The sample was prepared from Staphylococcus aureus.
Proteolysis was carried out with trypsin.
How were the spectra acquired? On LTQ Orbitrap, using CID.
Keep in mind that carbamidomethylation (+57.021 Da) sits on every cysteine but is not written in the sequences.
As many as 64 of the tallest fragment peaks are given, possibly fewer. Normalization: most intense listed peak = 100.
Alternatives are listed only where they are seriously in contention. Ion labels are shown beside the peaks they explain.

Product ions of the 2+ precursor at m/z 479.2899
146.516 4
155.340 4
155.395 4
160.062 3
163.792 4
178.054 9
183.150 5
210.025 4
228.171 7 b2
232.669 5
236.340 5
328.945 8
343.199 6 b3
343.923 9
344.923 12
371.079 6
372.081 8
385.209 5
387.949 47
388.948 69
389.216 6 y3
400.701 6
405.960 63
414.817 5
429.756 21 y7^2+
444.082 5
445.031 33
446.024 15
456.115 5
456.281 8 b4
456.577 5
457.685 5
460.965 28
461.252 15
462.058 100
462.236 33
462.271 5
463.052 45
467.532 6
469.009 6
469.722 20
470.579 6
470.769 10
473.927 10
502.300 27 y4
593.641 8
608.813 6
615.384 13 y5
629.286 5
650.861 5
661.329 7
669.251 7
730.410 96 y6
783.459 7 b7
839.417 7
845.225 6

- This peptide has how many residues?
  The peptide is 8 residues long.

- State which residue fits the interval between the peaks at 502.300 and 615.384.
  The distance between the peaks is 113.084, which fits the residue mass of leucine or isoleucine (L/I), 113.084.

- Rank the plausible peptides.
  VKDIIVDR
Reliability: 99%